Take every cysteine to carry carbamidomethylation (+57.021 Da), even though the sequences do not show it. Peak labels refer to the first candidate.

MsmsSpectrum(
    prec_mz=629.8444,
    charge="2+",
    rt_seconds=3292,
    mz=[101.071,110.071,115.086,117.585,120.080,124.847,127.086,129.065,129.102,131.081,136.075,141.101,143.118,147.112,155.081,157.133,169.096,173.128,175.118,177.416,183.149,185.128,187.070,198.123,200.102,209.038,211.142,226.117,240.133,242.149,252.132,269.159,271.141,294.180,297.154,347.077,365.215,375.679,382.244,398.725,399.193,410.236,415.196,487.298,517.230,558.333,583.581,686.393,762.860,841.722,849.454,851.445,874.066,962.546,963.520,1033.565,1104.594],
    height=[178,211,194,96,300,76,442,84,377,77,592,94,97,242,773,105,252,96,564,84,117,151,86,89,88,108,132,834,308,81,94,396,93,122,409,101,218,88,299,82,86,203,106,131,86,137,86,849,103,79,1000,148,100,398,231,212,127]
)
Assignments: 175.12 = y1, 487.30 = y4, 558.33 = y5, 686.39 = y7, 849.45 = y8, 962.55 = y9, 1033.57 = y10, 1104.59 = y11, 155.08 = b2, 226.12 = b3, 297.15 = b4, 410.24 = b5, 127.09 = a2, 198.12 = a3, 269.16 = a4, 382.24 = a5, 129.07 = internal GA, 141.10 = internal PA-CO, 157.13 = internal AL-CO, 169.10 = internal PA, 185.13 = internal AL, 200.10 = internal AQ, 240.13 = internal PAA, 242.15 = internal QL, 271.14 = internal AAQ, 101.07 = imm Q, 136.08 = imm Y
Top candidate: GPAALYGAAAQLR (secure)
Theoretical neutral mass: 1257.6830 Da; Precursor mass error: -6.9 ppm; Explained intensity: 69%; Bonds covered: 8 of 12; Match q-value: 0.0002; Protein match: Tetraacyldisaccharide 4'-kinase (lpxK, A0A0K2GG44); Neutral mass: 1257.674 Da

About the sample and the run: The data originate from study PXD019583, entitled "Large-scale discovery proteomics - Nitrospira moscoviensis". Material from Nitrospira moscoviensis was analysed. Sample details: run type: fraction series; strain: M-1; genome: NZ_CP011801.1; material: cells; medium: NOB mineral salts medium with nitrite; setting: membrane bioreactor, steady state; extract: soluble protein fraction, high pH reversed-phase fractionated; fraction: high pH fraction 5. Digest: trypsin. Acquired on Q Exactive.